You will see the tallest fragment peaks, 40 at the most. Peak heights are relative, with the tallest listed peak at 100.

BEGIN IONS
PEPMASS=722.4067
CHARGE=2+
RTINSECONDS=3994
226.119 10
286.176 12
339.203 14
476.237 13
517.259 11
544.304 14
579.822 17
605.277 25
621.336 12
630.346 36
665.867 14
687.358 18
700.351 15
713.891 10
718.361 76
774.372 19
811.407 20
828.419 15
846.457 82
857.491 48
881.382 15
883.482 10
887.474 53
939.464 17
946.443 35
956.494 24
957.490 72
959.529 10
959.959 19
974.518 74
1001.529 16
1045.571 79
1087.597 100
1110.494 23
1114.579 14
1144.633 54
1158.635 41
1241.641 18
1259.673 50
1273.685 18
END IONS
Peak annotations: [(476.237, "y4"), (605.277, "y5 +E"), (718.361, "y6 +L"), (846.457, "y7 +K"), (974.518, "y8 +Q"), (1087.597, "y9 +L"), (544.304, "y9²⁺"), (1158.635, "y10 +A"), (579.822, "y10²⁺"), (1259.673, "y11 +T"), (630.346, "y11²⁺"), (665.867, "y12²⁺ +A"), (286.176, "b3 +LAT"), (700.351, "y6-H2O"), (957.490, "y8-NH3"), (621.336, "y11-H2O²⁺"), (339.203, "b4-H2O"), (713.891, "prec-NH3²⁺")]
Sequence: LATALQKLEEAEK [firm]
Modified residues: none | Precursor mass error: +0.5 ppm | Intensity explained: 55% | Stretches of unproven order: E10-K13

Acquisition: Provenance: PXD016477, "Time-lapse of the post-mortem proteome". Derived from Mus musculus. Sample conditions: strain: CBB6F1; material: mandible (dentary); genotype: wild type; treatment: post-mortem at 21 °C; time: 24 h post-mortem. Digest: trypsin. Run on Q Exactive.